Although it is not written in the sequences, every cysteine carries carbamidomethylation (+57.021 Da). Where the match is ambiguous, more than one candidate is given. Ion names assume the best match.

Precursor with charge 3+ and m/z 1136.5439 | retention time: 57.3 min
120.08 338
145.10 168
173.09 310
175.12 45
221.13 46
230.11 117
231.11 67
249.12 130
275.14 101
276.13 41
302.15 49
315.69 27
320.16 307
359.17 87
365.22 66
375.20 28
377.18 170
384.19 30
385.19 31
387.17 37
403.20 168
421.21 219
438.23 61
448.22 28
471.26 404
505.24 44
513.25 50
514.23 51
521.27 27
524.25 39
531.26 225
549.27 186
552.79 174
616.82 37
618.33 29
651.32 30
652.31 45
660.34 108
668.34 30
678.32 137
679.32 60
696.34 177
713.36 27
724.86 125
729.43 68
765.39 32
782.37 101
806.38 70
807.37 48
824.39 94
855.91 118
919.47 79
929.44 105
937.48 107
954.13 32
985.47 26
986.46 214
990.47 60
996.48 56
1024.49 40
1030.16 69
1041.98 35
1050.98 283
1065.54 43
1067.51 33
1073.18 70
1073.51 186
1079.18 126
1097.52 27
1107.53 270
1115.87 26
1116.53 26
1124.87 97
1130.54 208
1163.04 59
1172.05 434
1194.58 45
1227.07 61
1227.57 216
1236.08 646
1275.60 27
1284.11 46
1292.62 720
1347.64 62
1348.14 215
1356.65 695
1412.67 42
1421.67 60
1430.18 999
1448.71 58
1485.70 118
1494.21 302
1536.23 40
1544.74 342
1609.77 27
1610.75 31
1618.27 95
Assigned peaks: y1 +R (175.12); y5++ (315.69); y6 +V (729.43); y6++ (365.22); y8++ +PD (471.26); y9++ +Y (552.79); y10++ +Q (616.82); y11++ +S (660.34); y12 +E (1448.71); y12++ (724.86); y13++ +D (782.37); y14++ +F (855.91); y15++ +F (929.44); y16++ +N (986.46); y17++ +E (1050.98); y18++ +L (1107.53); y19++ +E (1172.05); y20++ +Q (1236.08); y21++ +L (1292.62); y22++ +Q (1356.65); y23++ +F (1430.18); y24++ +Q (1494.21); y25++ +T (1544.74); y25+++ (1030.16); y26++ +F (1618.27); y26+++ (1079.18); b2 +TA (173.09); b3 +F (320.16); b4 +T (421.21); b5 +Q (549.27); b6 +F (696.34); b7 +Q (824.39); b8 +L (937.48); b9 +Q (1065.54); b10 +E (1194.58); y17-H2O++ (1041.98); y19-H2O++ (1163.04); y20-H2O++ (1227.07); y20-NH3++ (1227.57); y21-NH3++ (1284.11); y22-H2O++ (1347.64); y22-NH3++ (1348.14); y23-NH3++ (1421.67); y24-NH3++ (1485.70); y25-NH3++ (1536.23); b3-H2O (302.15); b4-H2O (403.20); b5-H2O (531.26); b6-H2O (678.32); b7-H2O (806.38); b7-NH3 (807.37); b8-H2O (919.47); a2 (145.10); a5 (521.27); a6 (668.34); precursor-H2O+++ (1130.54); internal FT-CO (221.13); internal TQ (230.11); internal FT-H2O (231.11); internal FT (249.12); internal QF (276.13); internal FTQ-H2O (359.17); internal FTQ (377.18); internal AFTQ (448.22); internal TQFQ (505.24); internal FTQF (524.25); imm(F) (120.08)
Candidates:
#1 TAFTQFQLQELENFFDESQYPDVVARER	firm, 99%
PTMs: none | Chemical formula: C153H223N39O50 | Monoisotopic mass: 3406.6106 Da | Mass error: -0.2 ppm | Intensity explained: 89% | Precursor neutral mass: 3406.610 Da | Order not fixed by the main ion series: T1-A2, P21-D22, V24-E27

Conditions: Fragment ions were generated by HCD. The sample consists of synthetic peptides.